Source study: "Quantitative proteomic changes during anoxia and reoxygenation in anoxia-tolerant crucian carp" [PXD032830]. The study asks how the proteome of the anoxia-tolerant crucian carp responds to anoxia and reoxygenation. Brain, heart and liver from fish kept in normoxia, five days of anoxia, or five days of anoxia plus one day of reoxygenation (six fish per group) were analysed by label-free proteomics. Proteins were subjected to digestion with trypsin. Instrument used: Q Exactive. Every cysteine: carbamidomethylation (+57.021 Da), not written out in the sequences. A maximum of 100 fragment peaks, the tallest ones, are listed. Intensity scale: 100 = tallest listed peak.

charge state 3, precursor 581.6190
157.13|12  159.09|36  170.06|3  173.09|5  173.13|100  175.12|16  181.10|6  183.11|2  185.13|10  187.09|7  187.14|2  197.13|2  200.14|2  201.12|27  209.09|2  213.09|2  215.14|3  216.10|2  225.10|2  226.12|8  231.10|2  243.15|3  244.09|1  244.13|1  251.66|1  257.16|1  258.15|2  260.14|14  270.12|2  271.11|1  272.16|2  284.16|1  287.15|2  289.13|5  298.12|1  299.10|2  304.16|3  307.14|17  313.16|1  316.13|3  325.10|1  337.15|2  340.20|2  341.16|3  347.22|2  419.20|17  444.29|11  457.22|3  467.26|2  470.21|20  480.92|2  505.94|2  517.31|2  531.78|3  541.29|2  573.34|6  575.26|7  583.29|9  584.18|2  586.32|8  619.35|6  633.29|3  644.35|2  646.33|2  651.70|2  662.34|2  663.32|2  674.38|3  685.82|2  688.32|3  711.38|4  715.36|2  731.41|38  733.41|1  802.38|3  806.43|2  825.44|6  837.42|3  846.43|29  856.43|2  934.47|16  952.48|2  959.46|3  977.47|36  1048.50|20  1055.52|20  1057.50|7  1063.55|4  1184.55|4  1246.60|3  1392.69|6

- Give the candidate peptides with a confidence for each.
  1. SLATWETENKIYCK (0.99)

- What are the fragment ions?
  173.13 (a2), 159.09 (W immonium), 201.12 (b2), 470.21 (y3), 1055.52 (y8), 307.14 (y2), 583.29 (y4), 825.44 (y6), 289.13 (y2-H2O), 1184.55 (y9), 711.38 (y5), 272.16 (b3), 183.11 (b2-H2O), 685.82 (y10++)

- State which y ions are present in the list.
  y2, y3, y4, y5, y6, y8, y9 and y10.

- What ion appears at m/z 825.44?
  The ion at m/z 825.44 is y6, corresponding to the last 6 residues (NKIYCK), charge 1+.